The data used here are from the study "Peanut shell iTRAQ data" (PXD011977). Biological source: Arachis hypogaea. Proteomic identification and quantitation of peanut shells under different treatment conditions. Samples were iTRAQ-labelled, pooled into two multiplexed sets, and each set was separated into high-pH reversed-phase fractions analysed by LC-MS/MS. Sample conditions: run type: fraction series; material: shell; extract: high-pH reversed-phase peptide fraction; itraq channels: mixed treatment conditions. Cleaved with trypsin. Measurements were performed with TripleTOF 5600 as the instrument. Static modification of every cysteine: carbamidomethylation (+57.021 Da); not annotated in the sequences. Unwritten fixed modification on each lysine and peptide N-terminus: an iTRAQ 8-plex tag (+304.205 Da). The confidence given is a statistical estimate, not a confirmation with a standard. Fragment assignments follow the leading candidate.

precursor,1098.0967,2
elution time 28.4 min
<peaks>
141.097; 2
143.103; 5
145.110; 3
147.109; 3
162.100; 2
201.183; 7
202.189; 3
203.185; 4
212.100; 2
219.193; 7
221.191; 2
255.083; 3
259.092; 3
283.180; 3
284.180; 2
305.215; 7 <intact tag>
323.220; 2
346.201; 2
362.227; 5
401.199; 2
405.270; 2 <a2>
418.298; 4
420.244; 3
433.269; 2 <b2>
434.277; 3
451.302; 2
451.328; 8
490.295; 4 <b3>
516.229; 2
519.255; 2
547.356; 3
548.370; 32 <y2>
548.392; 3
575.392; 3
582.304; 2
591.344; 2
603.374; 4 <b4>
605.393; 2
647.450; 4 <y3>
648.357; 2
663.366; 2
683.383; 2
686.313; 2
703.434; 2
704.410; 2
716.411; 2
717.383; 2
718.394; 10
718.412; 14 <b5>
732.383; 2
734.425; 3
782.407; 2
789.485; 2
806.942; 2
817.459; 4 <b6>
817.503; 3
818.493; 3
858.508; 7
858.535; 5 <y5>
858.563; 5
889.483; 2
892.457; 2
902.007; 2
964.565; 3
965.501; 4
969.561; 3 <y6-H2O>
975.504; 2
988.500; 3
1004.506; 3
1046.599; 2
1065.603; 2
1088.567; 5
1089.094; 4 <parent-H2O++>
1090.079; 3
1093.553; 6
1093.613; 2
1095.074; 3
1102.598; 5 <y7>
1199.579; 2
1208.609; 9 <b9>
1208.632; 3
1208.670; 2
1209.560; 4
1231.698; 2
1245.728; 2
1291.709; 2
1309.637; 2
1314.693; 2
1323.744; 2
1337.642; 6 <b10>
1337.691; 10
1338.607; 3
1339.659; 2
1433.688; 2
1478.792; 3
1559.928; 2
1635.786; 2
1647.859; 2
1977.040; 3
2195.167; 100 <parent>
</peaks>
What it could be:
- GAGLDVFEDEPNVPK: 0.99
PTMs: only the fixed ones
Molecular formula: C84[13C]14H155N23[15N]2O31
Backbone bonds with an ion: 10 of 14